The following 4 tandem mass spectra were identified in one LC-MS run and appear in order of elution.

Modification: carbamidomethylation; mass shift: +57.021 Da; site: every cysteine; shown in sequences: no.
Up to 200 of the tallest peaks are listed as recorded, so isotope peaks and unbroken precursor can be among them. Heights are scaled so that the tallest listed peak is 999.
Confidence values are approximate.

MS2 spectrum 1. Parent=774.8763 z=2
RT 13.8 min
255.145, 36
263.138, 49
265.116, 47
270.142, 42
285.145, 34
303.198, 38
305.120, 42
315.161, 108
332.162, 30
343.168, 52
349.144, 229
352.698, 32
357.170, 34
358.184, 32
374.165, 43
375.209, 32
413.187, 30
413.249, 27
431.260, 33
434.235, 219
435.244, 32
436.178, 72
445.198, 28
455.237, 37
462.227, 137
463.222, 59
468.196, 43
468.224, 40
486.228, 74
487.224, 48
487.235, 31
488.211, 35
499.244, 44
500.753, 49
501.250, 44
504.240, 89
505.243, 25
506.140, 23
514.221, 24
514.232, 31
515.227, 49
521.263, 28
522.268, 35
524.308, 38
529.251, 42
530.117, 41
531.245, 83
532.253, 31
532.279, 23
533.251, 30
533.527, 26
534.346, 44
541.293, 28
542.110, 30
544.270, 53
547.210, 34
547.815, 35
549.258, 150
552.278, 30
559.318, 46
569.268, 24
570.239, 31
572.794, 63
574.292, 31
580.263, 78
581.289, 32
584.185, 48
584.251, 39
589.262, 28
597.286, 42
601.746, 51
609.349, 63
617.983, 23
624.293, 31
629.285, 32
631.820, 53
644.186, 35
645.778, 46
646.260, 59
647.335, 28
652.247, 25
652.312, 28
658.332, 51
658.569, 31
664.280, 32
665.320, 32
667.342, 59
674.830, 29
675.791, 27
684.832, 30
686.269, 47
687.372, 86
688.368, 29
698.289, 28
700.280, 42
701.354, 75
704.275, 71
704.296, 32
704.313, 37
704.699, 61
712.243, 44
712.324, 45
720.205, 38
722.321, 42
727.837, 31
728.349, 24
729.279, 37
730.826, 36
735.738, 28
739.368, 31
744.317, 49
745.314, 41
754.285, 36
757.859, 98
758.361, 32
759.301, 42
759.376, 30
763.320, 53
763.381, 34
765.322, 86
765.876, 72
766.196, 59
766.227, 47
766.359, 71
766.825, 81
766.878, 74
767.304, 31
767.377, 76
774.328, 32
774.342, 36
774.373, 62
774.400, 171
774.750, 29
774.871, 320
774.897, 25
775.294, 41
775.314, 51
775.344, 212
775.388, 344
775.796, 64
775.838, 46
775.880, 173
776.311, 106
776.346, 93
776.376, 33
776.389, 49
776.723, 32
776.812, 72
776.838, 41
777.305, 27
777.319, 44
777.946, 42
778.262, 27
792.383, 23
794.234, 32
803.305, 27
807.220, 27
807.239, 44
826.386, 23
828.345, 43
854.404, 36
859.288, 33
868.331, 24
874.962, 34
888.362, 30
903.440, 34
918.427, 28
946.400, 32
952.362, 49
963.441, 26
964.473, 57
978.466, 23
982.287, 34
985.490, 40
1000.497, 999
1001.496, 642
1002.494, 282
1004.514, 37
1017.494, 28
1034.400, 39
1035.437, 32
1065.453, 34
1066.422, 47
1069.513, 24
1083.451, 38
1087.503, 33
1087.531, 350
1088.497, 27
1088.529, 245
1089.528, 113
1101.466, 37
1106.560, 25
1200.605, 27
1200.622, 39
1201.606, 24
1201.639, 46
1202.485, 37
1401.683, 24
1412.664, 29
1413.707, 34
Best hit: FSNLSPESQQQGVK (0.99)
Calculated monoisotopic mass: 1547.7580 Da
Precursor error: -12.9 ppm
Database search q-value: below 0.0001
Stretches of unproven order: S2-N3, E7-S8, G12-K14
Assigned peaks:
y3: 303.198
y4: 431.260
y5: 559.318
y6: 687.372
y8: 903.440
y9: 1000.497
y9 2+: 500.753
y10: 1087.531
y10 2+: 544.270
y11: 1200.622
y13: 1401.683
y13 2+: 701.354
b3: 349.144
b4: 462.227
b5: 549.258
y4-H2O: 413.249
y10-H2O: 1069.513
b4-NH3: 445.198
b5-H2O: 531.245
b6-NH3: 629.285
b10-NH3: 1101.466
a4: 434.235
precursor-H2O 2+: 765.876
precursor-NH3 2+: 766.359
SNL internal: 315.161
b5-H2O isotope: 532.253
y9 isotope: 1001.496
y9 2nd isotope: 1002.494
y10 isotope: 1088.529
y10 2nd isotope: 1089.528

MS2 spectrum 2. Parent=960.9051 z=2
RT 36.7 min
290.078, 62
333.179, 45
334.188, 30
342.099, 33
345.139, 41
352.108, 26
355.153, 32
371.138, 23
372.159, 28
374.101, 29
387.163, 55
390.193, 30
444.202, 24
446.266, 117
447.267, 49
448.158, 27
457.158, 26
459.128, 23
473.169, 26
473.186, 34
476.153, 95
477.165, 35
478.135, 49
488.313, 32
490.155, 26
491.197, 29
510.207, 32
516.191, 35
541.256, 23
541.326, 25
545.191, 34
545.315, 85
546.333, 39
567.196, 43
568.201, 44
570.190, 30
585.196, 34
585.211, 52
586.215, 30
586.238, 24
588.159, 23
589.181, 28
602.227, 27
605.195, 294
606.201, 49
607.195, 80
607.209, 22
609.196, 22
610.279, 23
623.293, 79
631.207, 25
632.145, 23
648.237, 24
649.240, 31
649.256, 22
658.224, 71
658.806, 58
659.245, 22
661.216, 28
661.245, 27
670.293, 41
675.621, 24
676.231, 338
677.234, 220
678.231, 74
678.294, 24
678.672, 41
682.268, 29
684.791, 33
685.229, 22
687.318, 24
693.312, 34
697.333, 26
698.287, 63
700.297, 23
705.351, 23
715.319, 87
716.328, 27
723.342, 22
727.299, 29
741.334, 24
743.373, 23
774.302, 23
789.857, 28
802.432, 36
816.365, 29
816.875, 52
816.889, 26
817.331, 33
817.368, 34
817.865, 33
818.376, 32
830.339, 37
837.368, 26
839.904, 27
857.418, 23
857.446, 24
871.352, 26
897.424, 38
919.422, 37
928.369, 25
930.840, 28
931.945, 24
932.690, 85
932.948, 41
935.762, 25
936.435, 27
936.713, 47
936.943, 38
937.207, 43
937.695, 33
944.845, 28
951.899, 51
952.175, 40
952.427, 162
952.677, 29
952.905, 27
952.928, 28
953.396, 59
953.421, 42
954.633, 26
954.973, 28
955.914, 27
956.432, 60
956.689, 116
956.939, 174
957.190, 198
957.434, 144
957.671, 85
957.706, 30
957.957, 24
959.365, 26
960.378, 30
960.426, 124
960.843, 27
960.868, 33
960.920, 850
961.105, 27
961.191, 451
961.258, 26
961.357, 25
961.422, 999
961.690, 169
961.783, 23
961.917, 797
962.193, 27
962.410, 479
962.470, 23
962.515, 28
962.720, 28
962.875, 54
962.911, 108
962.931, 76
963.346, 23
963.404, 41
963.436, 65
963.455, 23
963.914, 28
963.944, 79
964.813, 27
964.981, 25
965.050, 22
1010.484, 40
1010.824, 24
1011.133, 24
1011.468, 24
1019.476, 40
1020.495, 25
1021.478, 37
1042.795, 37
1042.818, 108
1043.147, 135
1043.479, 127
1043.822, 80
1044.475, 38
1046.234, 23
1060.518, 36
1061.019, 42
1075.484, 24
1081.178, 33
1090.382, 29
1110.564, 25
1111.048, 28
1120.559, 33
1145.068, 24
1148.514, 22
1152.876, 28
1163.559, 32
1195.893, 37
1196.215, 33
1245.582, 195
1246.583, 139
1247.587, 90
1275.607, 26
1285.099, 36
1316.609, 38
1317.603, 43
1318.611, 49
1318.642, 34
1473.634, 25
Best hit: CEWEAPEGCEQVLTGR (0.90)
Calculated monoisotopic mass: 1919.8142 Da
Precursor error: -9.7 ppm
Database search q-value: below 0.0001
Stretches of unproven order: C1-E2, G8-C9, E10-V12, T14-R16
Assigned peaks:
y3: 333.179
y4: 446.266
y7: 802.432
y9: 1019.476
y10: 1148.514
y11: 1245.582
y11 2+: 623.293
y12: 1316.609
y12 2+: 658.806
y14 2+: 816.365
b2: 290.078
b3: 476.153
b4: 605.195
b5: 676.231
b5-H2O: 658.224
a3: 448.158
a5: 648.237
precursor-H2O 2+: 951.899
WEA internal: 387.163
y4 isotope: 447.267
b4 isotope: 606.201
b4 2nd isotope: 607.209
b5 isotope: 677.234
b5 2nd isotope: 678.231
y11 isotope: 1246.583
y11 2nd isotope: 1247.587
y12 isotope: 1317.603
y12 2nd isotope: 1318.611

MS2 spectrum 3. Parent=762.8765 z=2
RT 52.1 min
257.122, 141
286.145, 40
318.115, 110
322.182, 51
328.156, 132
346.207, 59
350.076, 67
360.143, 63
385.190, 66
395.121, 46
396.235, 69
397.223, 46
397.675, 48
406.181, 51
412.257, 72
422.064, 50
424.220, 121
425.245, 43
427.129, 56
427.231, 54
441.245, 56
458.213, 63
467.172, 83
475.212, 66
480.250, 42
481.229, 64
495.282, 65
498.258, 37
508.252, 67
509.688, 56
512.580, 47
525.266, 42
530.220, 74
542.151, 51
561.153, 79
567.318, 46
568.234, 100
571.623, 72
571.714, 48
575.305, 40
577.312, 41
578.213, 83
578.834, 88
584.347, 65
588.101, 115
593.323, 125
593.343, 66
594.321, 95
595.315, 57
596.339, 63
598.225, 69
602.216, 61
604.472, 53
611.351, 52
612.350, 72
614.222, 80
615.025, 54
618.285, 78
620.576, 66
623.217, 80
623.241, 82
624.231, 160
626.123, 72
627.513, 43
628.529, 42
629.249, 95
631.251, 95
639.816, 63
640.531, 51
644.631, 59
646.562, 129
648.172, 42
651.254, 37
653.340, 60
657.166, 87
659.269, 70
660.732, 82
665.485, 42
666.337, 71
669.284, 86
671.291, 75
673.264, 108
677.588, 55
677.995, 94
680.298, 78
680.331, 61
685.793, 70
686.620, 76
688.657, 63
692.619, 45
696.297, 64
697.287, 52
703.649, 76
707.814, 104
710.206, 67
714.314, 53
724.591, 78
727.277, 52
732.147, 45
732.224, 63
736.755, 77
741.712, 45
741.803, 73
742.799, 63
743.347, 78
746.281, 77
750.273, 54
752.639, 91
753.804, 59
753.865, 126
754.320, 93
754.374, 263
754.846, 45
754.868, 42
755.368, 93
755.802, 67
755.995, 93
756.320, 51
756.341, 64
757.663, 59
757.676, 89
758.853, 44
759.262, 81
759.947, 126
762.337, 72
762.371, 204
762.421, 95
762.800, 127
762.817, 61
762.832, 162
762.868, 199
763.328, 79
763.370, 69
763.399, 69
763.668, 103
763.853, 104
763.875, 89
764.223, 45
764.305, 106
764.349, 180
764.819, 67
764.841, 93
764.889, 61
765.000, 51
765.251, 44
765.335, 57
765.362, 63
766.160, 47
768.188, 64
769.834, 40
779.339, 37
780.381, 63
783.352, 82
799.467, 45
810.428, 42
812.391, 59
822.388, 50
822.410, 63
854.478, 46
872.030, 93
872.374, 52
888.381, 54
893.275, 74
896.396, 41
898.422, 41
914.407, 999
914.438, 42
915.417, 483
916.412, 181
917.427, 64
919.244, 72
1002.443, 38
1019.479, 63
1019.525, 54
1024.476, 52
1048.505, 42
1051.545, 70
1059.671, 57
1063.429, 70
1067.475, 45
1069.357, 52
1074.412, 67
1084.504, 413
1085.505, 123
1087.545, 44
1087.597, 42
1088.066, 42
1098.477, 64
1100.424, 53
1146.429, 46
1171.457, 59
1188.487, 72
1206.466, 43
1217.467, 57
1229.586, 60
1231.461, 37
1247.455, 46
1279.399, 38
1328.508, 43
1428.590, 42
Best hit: QGAAIGIPYFTACR (0.90)
Calculated monoisotopic mass: 1523.7555 Da
Precursor error: -11.2 ppm
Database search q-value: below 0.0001
Stretches of unproven order: Q1-A3, P8-T11, A12-R14
Assigned peaks:
y3: 406.181
y7: 914.407
y9: 1084.504
b3: 257.122
b4: 328.156
b5: 441.245
b6: 498.258
b7: 611.351
y7-H2O: 896.396
b5-NH3: 424.220
b6-H2O: 480.250
b7-H2O: 593.343
precursor-H2O 2+: 753.865
precursor-NH3 2+: 754.374
y7 isotope: 915.417
y7 2nd isotope: 916.412
y9 isotope: 1085.505

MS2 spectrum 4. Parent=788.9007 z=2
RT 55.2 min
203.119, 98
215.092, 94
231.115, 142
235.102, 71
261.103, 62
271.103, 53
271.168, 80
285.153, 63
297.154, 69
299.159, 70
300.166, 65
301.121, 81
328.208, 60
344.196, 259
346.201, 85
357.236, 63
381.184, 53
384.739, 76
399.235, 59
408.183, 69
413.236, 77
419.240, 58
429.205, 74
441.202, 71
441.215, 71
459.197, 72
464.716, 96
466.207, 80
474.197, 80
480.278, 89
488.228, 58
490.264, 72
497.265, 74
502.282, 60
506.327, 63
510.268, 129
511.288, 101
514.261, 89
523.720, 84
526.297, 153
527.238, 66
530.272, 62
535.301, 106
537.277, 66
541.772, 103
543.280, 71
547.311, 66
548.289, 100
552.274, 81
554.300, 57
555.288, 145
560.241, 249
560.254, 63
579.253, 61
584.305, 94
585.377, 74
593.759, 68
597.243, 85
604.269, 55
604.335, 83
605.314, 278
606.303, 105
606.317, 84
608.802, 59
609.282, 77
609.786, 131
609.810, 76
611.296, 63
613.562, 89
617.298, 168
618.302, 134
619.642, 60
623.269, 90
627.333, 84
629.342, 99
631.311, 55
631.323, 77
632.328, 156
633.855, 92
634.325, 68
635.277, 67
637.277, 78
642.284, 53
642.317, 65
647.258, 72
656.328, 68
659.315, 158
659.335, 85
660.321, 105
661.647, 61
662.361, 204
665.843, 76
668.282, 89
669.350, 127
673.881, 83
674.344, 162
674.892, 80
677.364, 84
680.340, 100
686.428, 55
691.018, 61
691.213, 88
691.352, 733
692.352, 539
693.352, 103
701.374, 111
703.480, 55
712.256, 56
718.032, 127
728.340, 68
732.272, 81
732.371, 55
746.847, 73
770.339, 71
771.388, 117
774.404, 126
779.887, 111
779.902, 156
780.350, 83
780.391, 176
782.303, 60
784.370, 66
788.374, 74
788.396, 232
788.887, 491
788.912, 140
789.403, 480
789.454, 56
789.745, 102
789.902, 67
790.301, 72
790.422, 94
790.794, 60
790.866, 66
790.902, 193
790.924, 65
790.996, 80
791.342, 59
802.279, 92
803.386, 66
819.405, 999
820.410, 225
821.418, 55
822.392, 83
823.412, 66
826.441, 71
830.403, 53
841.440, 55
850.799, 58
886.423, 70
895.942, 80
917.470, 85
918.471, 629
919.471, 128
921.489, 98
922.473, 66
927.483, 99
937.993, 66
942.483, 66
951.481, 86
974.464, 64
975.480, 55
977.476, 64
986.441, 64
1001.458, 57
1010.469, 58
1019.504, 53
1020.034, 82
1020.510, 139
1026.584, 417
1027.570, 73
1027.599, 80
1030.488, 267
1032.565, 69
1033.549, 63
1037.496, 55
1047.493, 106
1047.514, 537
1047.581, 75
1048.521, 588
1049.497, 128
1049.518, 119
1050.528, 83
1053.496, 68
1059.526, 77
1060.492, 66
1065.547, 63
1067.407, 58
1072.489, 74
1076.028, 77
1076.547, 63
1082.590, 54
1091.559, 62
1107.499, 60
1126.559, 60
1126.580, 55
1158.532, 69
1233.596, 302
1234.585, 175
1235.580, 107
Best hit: VMLWEVQSGQMLR (0.90)
Calculated monoisotopic mass: 1575.7902 Da
Precursor error: -2.1 ppm
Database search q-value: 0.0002
Stretches of unproven order: V1-M2, S8-G9, M11-R13
Assigned peaks:
y3: 419.240
y6: 691.352
y7: 819.405
y8: 918.471
y9: 1047.514
y10: 1233.596
y10 2+: 617.298
b2: 231.115
b3: 344.196
b4: 530.272
b5: 659.315
b9: 1030.488
b10: 1158.532
y2-NH3: 271.168
a2: 203.119
a4: 502.282
a5: 631.323
precursor-H2O 2+: 779.902
precursor-NH3 2+: 780.391
LWE internal: 429.205
b5 isotope: 660.321
y6 isotope: 692.352
y6 2nd isotope: 693.352
y7 isotope: 820.410
y7 2nd isotope: 821.418
y8 isotope: 919.471
y9 isotope: 1048.521
y9 2nd isotope: 1049.518
y9 3rd isotope: 1050.528

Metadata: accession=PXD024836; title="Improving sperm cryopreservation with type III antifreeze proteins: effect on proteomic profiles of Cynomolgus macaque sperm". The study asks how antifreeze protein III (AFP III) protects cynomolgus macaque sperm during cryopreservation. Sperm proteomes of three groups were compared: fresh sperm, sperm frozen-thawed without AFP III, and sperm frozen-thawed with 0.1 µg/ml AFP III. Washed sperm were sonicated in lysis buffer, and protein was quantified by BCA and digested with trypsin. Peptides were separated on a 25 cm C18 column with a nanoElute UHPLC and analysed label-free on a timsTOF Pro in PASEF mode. The sample: organism: Macaca fascicularis; material: sperm. Digestion of the proteins employed trypsin. Acquisition instrument: timsTOF Pro.